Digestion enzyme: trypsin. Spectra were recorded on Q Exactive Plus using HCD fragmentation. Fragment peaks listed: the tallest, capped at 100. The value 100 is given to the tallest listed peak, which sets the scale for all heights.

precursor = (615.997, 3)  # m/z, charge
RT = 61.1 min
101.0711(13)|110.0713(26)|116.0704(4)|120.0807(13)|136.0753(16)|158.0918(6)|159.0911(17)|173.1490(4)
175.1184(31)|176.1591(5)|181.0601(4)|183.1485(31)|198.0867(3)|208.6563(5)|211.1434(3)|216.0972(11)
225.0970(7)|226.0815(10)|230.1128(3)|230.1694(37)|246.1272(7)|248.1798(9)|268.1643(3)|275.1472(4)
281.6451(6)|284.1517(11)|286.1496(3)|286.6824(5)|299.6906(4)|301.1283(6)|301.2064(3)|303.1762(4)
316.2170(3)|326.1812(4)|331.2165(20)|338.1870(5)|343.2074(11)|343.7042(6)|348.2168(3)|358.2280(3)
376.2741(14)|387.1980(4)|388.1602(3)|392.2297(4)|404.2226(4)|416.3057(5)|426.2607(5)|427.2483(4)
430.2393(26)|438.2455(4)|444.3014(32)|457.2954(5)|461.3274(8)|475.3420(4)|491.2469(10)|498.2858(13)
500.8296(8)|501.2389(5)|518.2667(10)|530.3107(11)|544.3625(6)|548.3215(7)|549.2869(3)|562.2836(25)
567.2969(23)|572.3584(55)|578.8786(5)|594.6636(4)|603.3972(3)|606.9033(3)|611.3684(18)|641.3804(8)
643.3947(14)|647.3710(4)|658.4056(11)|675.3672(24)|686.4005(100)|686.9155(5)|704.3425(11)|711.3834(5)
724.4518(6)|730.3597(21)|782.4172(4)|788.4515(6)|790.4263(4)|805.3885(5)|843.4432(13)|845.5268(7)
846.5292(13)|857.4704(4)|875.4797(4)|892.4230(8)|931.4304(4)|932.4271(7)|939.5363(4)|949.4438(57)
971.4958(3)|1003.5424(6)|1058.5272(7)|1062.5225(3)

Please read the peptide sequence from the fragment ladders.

The precursor m/z of 615.997 at charge 3+ translates to a neutral mass of 1844.969 Da.

The y series is read from the C-terminus and starts from water plus a proton (19.018):
y1 175.1184: +156.1006 = R
y3 343.2074: +168.0890 = a gap that may be A + P (this step gives no order)
y4 430.2393: +87.0319 = S
y5 567.2969: +137.0576 = H
y6 730.3597: +163.0628 = Y
y7 843.4432: +113.0835 = L/I
y8 971.4958: +128.0526 = Q
y9 1058.5272: +87.0314 = S
From the end of the y ladder to the whole peptide (MH+): 787.45 = a gap, not read here

Starting from a proton (1.007), the b series reads from the N-terminus:
b2 491.2469: +490.2396 = a gap that may be C(+57.02) + T, or M(+15.99) + N, after taking off the terminal +229.16 (this step gives no order)
b3 562.2836: +71.0367 = A
b4 675.3672: +113.0836 = L/I
b5 788.4515: +113.0843 = L/I
b6 875.4797: +87.0282 = S
b7 1003.5424: +128.0627 = Q

Partial sequence: {490.2396}ALLSQLYHS{168.0890}R. L = Leu or Ile.

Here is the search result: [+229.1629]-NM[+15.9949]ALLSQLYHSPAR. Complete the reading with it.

[+229.1629]-NM[+15.9949] weighs 490.241, for the gap of 490.2396.
PA weighs 168.090, for the gap of 168.0890.
Peptide mass: 1844.977 Da (calculated).

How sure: confident, 99%
Ion assignments:
101.0711: immonium Q
110.0713: immonium H
136.0753: immonium Y
158.0918: y1-NH3+
175.1184: y1+
230.1694: cleaved tag
275.1472: y5-H2O++
284.1517: y5++
316.2170: a1+
326.1812: y3-NH3+
343.2074: y3+
388.1602: internal YHS
427.2483: b2-CH4SO+
430.2393: y4+
491.2469: b2+
498.2858: b3-CH4SO+
549.2869: y5-H2O+
562.2836: b3+
567.2969: y5+
594.6636: prec-CH4SO+++
611.3684: b4-CH4SO+
647.3710: a4+
675.3672: b4+
724.4518: b5-CH4SO+
730.3597: y6+
788.4515: b5+
843.4432: y7+
857.4704: b6-H2O+
875.4797: b6+
939.5363: b7-CH4SO+
971.4958: y8+
1003.5424: b7+
1058.5272: y9+